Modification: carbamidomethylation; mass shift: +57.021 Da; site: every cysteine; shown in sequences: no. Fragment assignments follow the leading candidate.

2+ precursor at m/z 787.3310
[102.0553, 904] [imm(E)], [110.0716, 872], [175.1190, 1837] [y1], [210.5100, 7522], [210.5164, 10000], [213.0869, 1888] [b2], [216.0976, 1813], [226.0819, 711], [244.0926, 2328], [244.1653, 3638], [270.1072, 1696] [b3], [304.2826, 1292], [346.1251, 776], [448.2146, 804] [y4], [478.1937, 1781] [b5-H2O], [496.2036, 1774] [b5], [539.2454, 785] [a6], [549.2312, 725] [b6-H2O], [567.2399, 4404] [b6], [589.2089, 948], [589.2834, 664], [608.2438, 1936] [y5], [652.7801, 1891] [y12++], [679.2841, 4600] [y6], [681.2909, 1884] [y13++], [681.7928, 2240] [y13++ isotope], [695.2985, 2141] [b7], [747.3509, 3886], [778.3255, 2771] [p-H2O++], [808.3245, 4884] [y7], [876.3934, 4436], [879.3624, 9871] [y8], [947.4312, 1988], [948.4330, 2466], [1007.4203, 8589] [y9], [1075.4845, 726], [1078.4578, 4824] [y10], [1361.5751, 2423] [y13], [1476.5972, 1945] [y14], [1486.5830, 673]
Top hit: PDGPEAQAEACSGER (near certain)
Modifications: only the fixed ones | Chemical formula: C61H96N20O27S | Monoisotopic mass: 1572.6474 Da | Bond coverage: 11 of 14 | Protein match: H/ACA ribonucleoprotein complex subunit 2 (NHP2, Q9NX24) | Protein positions: 8-22 | Measured neutral mass: 1572.647 Da

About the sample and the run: Sampled organism(s): Homo sapiens. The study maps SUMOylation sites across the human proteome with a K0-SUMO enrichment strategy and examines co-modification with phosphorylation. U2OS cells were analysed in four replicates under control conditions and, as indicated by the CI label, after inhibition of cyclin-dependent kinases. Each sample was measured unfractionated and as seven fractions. Recorded for this sample: strain: U2OS; material: cells; extract: SUMO-modified peptides enriched; method: Q Exactive HF, fractionated; fraction: fraction 0. Ion dissociation was performed by HCD.